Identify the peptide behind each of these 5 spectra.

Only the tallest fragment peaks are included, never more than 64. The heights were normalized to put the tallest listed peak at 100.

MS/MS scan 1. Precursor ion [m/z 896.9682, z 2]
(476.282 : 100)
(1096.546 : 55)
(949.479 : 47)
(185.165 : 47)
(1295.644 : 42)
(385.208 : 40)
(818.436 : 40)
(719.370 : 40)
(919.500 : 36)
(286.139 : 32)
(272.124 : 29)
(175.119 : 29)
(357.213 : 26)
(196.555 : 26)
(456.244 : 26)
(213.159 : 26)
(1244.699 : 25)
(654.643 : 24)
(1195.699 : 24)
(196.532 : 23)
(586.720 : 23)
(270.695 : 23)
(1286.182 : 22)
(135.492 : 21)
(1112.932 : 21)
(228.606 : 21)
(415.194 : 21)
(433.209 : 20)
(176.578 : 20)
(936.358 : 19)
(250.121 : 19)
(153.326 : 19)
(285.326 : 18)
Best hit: IVGDLAQFMVQN(deam)SLTR [98%]
Error: +1.6 ppm
Protein's organism: Sparus aurata
What each peak is:
175.12	y1
476.28	y4
719.37	y6
818.44	y7
949.48	y8
1096.55	y9
1295.64	y11
213.16	b2
385.21	b4
185.17	a2
357.21	a4
272.12	internal VGD
286.14	internal GDL

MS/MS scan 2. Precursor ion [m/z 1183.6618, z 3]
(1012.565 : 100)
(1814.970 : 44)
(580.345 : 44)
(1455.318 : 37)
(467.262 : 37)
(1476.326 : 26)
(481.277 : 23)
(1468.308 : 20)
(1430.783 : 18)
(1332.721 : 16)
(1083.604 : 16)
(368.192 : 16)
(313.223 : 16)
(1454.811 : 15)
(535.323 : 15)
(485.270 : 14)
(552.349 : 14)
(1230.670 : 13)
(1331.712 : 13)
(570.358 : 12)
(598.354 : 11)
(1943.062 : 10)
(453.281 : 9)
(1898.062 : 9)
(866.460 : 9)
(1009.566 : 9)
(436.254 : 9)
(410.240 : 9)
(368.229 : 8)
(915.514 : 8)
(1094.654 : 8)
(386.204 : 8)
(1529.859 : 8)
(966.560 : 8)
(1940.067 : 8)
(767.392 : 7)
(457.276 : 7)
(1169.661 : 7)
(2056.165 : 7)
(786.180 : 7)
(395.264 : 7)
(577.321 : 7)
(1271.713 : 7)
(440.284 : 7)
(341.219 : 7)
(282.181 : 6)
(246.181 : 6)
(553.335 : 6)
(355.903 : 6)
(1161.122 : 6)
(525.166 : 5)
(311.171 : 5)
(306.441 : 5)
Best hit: IGGIGTVPVGRVETGVLKPGMVVTFAPPQLTTEVK via the M+1 peak [90%]
What each peak is:
246.18	y2
577.32	y5
915.51	y8
1012.57	y9
1083.60	y10
1230.67	y11
1331.71	y12
1430.78	y13
1529.86	y14
1814.97	y17
1943.06	y18
2056.17	y19
341.22	b4
598.35	b7
481.28	b6-H2O
580.35	b7-H2O
313.22	a4
570.36	a7
436.25	internal PPQL
1332.72	y12 M+1

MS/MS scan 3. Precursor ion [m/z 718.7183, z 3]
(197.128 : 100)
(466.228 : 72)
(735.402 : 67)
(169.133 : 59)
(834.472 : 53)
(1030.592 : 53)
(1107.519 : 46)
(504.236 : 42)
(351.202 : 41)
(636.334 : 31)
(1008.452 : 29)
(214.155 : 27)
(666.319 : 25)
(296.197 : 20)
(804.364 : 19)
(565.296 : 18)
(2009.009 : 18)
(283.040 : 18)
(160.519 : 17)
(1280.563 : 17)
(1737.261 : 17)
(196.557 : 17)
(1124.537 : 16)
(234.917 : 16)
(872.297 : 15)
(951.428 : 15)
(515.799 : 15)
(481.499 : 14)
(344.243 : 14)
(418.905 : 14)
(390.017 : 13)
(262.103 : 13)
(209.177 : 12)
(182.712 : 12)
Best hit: QIENAQHFGVPVVVAVN(deam)GFK [90%]
Error: +2.8 ppm
Protein's organism: Sparus aurata
What each peak is:
351.20	y3
466.23	y4
565.30	y5
636.33	y6
735.40	y7
834.47	y8
1030.59	y10
515.80	y10++
1124.54	b10
666.32	b6-H2O
804.36	b7-NH3
951.43	b8-NH3
1008.45	b9-NH3
504.24	b9-H2O++
1107.52	b10-NH3
214.16	a2
169.13	internal VP-CO
197.13	internal VP
296.20	internal VPV

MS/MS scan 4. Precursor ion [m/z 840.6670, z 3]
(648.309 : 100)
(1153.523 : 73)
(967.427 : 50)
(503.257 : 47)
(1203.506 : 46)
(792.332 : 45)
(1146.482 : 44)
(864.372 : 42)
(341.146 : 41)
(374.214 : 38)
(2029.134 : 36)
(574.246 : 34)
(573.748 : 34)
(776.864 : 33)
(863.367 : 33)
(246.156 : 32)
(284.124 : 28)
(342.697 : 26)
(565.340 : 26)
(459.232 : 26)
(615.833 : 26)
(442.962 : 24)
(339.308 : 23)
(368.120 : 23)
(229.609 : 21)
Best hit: EEPGGGGGGGGQEDMGPGEAC(cam)EEGAAR via the M+2 peak [90%]
Protein's organism: Sparus aurata
What each peak is:
246.16	y2
374.21	y4
503.26	y5
792.33	y7
863.37	y8
1146.48	y11
573.75	y11++
1203.51	y12
284.12	internal EPG
341.15	internal EPGG
574.25	y11++ M+1
864.37	y8 M+1

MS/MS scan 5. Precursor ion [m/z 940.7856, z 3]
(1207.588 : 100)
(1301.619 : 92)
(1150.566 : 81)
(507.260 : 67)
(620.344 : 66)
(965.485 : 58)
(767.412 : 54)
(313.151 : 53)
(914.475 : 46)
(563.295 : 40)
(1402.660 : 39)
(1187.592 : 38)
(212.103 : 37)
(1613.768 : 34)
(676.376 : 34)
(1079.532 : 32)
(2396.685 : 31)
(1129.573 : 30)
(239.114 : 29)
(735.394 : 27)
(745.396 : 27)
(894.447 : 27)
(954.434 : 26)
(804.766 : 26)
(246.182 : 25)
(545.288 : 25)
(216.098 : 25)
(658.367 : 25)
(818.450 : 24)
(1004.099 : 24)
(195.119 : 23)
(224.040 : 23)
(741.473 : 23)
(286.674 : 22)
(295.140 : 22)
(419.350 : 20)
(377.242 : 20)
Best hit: HTGPGILSMANAGPNTN(deam)GSQFFLC(cam)TVK [95%]
Error: -0.7 ppm
Protein's organism: Sparus aurata
What each peak is:
246.18	y2
507.26	y4
620.34	y5
767.41	y6
914.48	y7
1129.57	y9
1301.62	y11
1402.66	y12
1613.77	y14
239.11	b2
563.30	b6
676.38	b7
894.45	b9
965.49	b10
1079.53	b11
1150.57	b12
1207.59	b13
545.29	b6-H2O
658.37	b7-H2O
745.40	b8-H2O
212.10	internal PN
216.10	internal NT
295.14	internal PNT-H2O
313.15	internal PNT

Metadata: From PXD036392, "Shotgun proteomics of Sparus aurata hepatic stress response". The sample material stems from Sparus aurata. Protease: trypsin. Acquisition was done on Q Exactive.